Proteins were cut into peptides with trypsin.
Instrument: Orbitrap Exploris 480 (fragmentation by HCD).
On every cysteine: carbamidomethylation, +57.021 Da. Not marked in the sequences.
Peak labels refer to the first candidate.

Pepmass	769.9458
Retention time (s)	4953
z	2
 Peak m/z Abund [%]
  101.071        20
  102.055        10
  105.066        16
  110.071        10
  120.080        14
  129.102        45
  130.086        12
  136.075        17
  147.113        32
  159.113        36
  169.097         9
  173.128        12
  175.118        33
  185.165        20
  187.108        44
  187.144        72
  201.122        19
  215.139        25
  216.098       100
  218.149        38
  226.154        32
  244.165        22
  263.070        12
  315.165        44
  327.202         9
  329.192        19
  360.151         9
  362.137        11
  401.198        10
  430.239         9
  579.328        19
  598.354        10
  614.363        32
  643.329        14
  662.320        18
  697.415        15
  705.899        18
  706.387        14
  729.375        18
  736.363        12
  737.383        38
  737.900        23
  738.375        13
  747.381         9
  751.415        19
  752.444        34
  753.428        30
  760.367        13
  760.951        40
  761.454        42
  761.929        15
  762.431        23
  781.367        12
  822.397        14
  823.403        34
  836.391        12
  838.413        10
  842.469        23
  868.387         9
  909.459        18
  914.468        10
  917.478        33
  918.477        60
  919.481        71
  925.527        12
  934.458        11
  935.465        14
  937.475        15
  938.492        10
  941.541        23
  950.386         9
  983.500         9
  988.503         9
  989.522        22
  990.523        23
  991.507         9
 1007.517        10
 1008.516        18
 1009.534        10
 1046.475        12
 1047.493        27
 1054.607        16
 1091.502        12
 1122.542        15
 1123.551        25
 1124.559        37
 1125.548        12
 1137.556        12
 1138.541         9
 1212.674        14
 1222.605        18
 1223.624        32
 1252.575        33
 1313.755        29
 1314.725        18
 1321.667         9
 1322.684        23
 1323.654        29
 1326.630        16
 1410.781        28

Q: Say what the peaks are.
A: 175.118 is y_1 | 226.154 is b_2 | 327.202 is b_3 | 329.192 is y_3 | 430.239 is y_4 | 598.354 is b_6 | 614.363 is y_6 | 697.415 is b_7 | 705.899 is y_14++ | 729.375 is y_7 | 760.951 is p-H2O++ | 761.454 is p-H2O++ M+1 | 842.469 is y_8 | 925.527 is b_9 | 941.541 is y_9 | 1054.607 is y_10 | 1212.674 is y_12 | 1313.755 is y_13 | 1410.781 is y_14

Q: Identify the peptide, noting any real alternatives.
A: KPTGTLVLDALTPGR
Estimated confidence: 99%